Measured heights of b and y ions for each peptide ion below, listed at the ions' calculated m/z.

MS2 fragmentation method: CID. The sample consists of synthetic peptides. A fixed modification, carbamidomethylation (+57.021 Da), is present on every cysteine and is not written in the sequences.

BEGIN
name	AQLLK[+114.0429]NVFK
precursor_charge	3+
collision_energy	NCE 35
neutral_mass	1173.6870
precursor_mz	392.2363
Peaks
147.113|5[y1] 200.103|27[b2] 254.150|1[y4²⁺] 294.181|23[y2]
313.187|15[b3] 334.708|8[b5²⁺] 375.219|26[y5²⁺] 426.271|9[b4]
431.761|40[y6²⁺] 441.264|5[b7²⁺] 488.303|100[y7²⁺] 507.293|18[y4]
514.798|2[b8²⁺] 552.332|4[y8²⁺] 668.409|1[b5] 749.430|5[y5]
END

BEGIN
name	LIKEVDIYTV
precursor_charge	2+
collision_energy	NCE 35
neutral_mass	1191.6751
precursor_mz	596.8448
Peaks
219.134|24[y2] 227.175|7[b2] 355.270|2[b3] 382.197|52[y3]
484.313|3[b4] 487.781|6[b8²⁺] 495.281|6[y4] 538.305|75[b9²⁺]
583.381|37[b5] 610.308|10[y5] 698.408|12[b6] 709.377|1[y6]
811.492|100[b7] 838.419|6[y7] 966.514|27[y8] 974.556|53[b8]
1075.603|12[b9]
END

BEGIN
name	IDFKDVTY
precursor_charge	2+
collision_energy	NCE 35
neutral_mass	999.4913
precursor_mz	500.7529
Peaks
182.081|45[y1] 229.118|37[b2] 283.129|22[y2] 376.187|5[b3]
382.197|2[y3] 386.697|2[y6²⁺] 410.216|10[b7²⁺] 444.211|2[y7²⁺]
619.309|3[b5] 625.319|14[y5] 718.377|24[b6] 772.388|100[y6]
819.425|87[b7] 887.415|26[y7]
END

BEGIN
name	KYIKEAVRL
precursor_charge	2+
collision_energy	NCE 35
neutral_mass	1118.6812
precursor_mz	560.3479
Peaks
288.203|5[y2] 292.166|10[b2] 358.227|12[y6²⁺] 387.271|19[y3]
405.250|16[b3] 414.769|6[y7²⁺] 458.309|23[y4] 494.801|41[b8²⁺]
496.300|100[y8²⁺] 533.345|15[b4] 587.351|56[y5] 662.387|3[b5]
715.446|65[y6] 733.424|2[b6] 828.530|63[y7] 832.493|4[b7]
991.594|36[y8]
END

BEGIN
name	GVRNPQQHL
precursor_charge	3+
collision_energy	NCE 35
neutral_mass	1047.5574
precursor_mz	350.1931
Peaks
132.102|2[y1] 157.097|5[b2] 214.124|1[b4²⁺] 262.651|6[b5²⁺]
269.161|2[y2] 311.669|100[y5²⁺] 326.680|13[b6²⁺] 368.690|2[y6²⁺]
397.219|18[y3] 427.241|56[b4] 446.741|50[y7²⁺] 459.239|11[b8²⁺]
496.275|2[y8²⁺] 524.294|2[b5] 525.278|3[y4]
END

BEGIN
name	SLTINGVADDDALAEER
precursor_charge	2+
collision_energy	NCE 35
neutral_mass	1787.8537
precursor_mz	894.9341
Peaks
302.171|3[b3] 304.162|8[y2] 415.255|4[b4] 433.204|13[y3]
504.241|23[y4] 529.298|4[b5] 586.320|1[b6] 617.325|13[y5]
630.789|1[y12²⁺] 685.388|7[b7] 687.810|4[y13²⁺] 688.362|11[y6]
744.352|12[y14²⁺] 756.425|3[b8] 794.876|13[y15²⁺] 803.389|13[y7]
851.418|3[y16²⁺] 871.452|6[b9] 918.416|14[y8] 986.479|3[b10]
1033.443|36[y9] 1101.506|4[b11] 1104.480|100[y10] 1172.543|3[b12]
1203.549|12[y11] 1260.570|26[y12] 1285.627|5[b13] 1356.664|5[b14]
1374.613|26[y13] 1485.707|4[b15] 1487.697|3[y14] 1614.749|2[b16]
END

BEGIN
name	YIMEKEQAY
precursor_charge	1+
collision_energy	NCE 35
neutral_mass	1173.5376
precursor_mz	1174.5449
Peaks
537.238|26[b4] 638.314|21[y5] 665.333|21[b5] 767.357|16[y6]
794.375|58[b6] 898.398|21[y7] 922.434|53[b7] 993.471|100[b8]
END

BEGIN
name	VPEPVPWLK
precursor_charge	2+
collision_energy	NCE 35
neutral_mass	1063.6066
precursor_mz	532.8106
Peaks
197.128|4[b2] 326.171|8[b3] 370.229|1[y6²⁺] 423.224|2[b4]
483.276|100[y8²⁺] 522.292|2[b5] 543.329|15[y4] 739.450|49[y6]
805.424|3[b7] 868.493|12[y7] 918.508|3[b8] 965.545|3[y8]
END

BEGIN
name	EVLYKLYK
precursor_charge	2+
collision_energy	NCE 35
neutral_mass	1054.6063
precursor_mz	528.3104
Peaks
229.118|26[b2] 310.176|18[y2] 342.202|9[b3] 357.713|5[y5²⁺]
414.255|53[y6²⁺] 423.260|20[y3] 455.258|1[b7²⁺] 463.789|39[y7²⁺]
505.266|6[b4] 551.355|27[y4] 633.361|3[b5] 714.419|60[y5]
746.445|12[b6] 827.503|100[y6] 909.508|21[b7] 926.571|1[y7]
END